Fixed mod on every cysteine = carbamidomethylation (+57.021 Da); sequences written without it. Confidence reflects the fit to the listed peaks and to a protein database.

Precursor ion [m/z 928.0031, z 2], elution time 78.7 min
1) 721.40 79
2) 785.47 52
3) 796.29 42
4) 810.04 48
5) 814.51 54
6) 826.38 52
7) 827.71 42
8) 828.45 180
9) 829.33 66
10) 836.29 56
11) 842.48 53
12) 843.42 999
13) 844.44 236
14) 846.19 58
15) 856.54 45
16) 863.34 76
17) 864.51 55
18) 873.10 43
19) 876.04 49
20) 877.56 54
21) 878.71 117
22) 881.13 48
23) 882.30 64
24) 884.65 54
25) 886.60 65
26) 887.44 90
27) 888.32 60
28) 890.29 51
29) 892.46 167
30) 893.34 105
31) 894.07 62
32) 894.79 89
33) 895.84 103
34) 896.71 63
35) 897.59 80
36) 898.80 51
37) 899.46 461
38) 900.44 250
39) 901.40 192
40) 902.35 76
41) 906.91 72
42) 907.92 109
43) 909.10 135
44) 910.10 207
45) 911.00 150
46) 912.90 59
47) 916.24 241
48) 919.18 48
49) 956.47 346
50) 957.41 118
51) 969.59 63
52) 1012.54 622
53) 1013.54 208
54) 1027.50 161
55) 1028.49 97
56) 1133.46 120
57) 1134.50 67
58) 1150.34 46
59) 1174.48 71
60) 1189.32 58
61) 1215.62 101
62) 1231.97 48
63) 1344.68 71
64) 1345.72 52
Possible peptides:
1. AVQVLEGMAIPIELTDR (0.90)
Mods: none | Calculated mass: 1853.9921 Da | Precursor error: -0.2 ppm | Intensity explained: 53% | Cleavages seen: 6 of 16 | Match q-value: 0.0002 | Observed mass: 1853.992 Da | Order taken from the database: V2-L5, G7-M8, P11-R17
Peak identities:
y7-NH3 826.38
b8 828.45
b8 13C 829.33
y7 843.42
y7 13C 844.44
y16++ 892.46
b9 899.46
b9 13C 900.44
y8 956.47
y8 13C 957.41
b10 1012.54
b10 13C 1013.54
y9 1027.50
y9 13C 1028.49
y11 1215.62
y12 1344.68
y12 13C 1345.72

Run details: Only two runs are present: one labelled as a control and one labelled 'PDSSalt', probably a salt treatment or a different sample type. Enzyme used for proteolysis: trypsin. Peptides were fragmented with CID. Fragment tolerance: 0.5 m/z.